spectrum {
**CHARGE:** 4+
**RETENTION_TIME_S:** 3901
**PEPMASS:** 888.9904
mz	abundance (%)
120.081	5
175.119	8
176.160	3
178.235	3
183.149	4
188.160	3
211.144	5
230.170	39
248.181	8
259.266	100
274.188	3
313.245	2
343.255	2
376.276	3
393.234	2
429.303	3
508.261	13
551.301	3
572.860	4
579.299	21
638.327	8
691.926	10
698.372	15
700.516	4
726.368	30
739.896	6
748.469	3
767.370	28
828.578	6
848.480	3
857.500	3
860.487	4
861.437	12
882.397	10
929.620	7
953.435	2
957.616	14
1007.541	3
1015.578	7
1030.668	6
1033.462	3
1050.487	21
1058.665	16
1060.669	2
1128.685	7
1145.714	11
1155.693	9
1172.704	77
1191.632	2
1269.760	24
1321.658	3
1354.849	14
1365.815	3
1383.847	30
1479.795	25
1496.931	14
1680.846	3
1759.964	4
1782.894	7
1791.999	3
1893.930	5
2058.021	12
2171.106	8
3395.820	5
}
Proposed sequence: [TMT6plex]-LK[TMT6plex]QETNPLLFQTSDAK[TMT6plex]PAN[Deamidated]ESYNVR via the M+1 peak
Confidence: 0.85
Competing matches: [TMT6plex]-LK[TMT6plex]QETNPLLFQ[Deamidated]TSDAK[TMT6plex]PAN[Deamidated]ESYNVR (0.05)
Either deamidation, or the instrument picked a heavier isotope.
Formula: C149[13C]12H258N37[15N]3O49 | Monoisotopic mass: 3550.9240 Da | Bonds covered: 18 of 24 | Organism: Bacillus subtilis | Residues the ladder does not order: F10-T12, S13-D14, A15-K16, S21-N23
Marked peaks under the best match: 120.08 immonium F, 175.12 y1, 230.17 intact tag, 274.19 y2, 343.26 b1, 638.33 y5, 691.93 b8^2, 700.52 b2, 739.90 y11^2, 748.47 b9^2, 767.37 y6, 828.58 b3, 882.40 y7, 929.62 a4, 953.44 y8, 957.62 b4, 1030.67 a5, 1033.46 y9-NH3, 1050.49 y9, 1058.67 b5, 1172.70 b6, 1269.76 b7, 1365.82 b8-NH3, 1680.85 y13

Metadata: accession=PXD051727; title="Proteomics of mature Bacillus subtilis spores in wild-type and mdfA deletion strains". The analysed material came from Bacillus subtilis PY79. Spores lysed in 8 M urea, reduced with TCEP, alkylated with chloroacetamide, digested with LysC and trypsin, C18 desalted, TMT10plex labelled, high-pH reversed-phase fractionated into 8 fractions; nano-UPLC C18 with Orbitrap Fusion Lumos HCD data-dependent acquisition. Sample details: strain: PY79; material: mature spores; extract: high pH reversed-phase peptide fraction; fraction: 5. Protein cleavage by trypsin.